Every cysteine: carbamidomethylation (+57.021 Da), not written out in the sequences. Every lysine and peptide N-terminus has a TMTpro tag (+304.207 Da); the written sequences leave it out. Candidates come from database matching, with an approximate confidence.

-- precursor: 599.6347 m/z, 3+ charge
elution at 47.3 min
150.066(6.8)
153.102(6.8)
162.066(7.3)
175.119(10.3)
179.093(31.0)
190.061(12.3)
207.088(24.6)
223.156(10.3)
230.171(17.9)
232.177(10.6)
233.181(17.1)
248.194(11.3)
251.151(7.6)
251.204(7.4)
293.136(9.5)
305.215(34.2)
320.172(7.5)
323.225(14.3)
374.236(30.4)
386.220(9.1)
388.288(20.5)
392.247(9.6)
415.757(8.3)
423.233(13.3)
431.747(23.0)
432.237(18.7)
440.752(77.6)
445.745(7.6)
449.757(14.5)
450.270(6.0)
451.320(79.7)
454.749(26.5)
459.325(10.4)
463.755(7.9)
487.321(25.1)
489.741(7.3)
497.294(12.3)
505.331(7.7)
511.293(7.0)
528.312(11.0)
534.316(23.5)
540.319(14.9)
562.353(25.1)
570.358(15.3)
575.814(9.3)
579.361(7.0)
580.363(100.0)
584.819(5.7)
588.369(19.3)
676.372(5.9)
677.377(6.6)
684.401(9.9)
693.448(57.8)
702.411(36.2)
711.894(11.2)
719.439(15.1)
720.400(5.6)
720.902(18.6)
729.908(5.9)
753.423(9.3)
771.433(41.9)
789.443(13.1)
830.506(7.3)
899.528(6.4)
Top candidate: SLT(ph)NS(ph)HLEK
Conf.: 0.98
Mods: phosphorylation on T3 and phosphorylation on S5
Molecular formula: C59[13C]14H125N15[15N]4O28P2
Monoisotopic mass: 1795.8768 Da
Matched intensity: 37%
Backbone bonds with an ion: 6 of 8
Taxon: Mus musculus
Observed mass: 1795.882 Da
Stretches of unproven order: T3-S5
Peaks accounted for: y1+ (451.320), y2+ (580.363), y3+ (693.448), y4+ (830.506), y4++ (415.757), b1+ (392.247), b2+ (505.331), y2-H2O+ (562.353), y5-H3PO4+ (899.528), y5-H3PO4++ (450.270), b2-H2O+ (487.321), b3-H3PO4+ (588.369), b4-H3PO4+ (702.411), tag ion (305.215)

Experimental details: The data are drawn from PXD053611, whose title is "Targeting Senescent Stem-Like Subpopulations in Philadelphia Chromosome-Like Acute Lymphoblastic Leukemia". The material is from Mus musculus. Recorded for this sample: run type: fraction series; material: leukemia cells from xenograft; health: CRLF2-rearranged Ph-like B-cell acute lymphoblastic leukemia; treatment: ruxolitinib in vivo; extract: TiO2 phosphopeptide enrichment; mixed channels: ruxolitinib 0, 3, 7, 28, 56 days in two xenograft models; fraction: 4. The proteins had been digested by trypsin. These are HCD spectra acquired on Q Exactive HF.